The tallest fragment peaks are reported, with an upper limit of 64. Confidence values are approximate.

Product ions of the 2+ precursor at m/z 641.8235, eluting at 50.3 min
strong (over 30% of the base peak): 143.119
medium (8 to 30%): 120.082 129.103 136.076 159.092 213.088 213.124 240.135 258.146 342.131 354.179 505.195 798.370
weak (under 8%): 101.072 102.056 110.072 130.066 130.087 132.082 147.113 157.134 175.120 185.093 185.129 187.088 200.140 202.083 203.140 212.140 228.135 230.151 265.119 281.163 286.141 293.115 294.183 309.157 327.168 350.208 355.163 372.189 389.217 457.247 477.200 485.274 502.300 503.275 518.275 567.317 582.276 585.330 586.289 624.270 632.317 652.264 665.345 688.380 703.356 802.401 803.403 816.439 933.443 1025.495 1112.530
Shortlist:
#1 (+57.02)-ISNIPDEYFK | 85%
Mods: carbamidomethylation on the N-terminus; Share of listed intensity explained: 66%; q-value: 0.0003; Measured neutral mass: 1281.632 Da; Residues the ladder does not order: P5-D6
Matched peaks: [(147.113, "y1+ +K"), (294.183, "y2+ +F"), (457.247, "y3+ +Y"), (586.289, "y4+ +E"), (798.370, "y6+ +PD"), (1025.495, "y8+ +NI"), (1112.530, "y9+ +S"), (258.146, "b2+ +(+57.02)-IS"), (372.189, "b3+ +N"), (485.274, "b4+ +I"), (129.103, "y1-H2O+"), (130.087, "y1-NH3+"), (240.135, "b2-H2O+"), (354.179, "b3-H2O+"), (355.163, "b3-NH3+"), (143.119, "a1+"), (230.151, "a2+"), (185.093, "PD-CO internal"), (200.140, "NI-CO internal"), (202.083, "SN internal"), (213.088, "PD internal"), (228.135, "NI internal"), (265.119, "EY-CO internal"), (293.115, "EY internal"), (342.131, "PDE internal"), (505.195, "PDEY internal"), (652.264, "PDEYF internal"), (102.056, "imm. E"), (120.082, "imm. F"), (136.076, "imm. Y")]

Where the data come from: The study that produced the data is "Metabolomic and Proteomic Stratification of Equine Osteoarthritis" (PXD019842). Derived from Equus caballus. Digested with trypsin. The instrument was Q Exactive.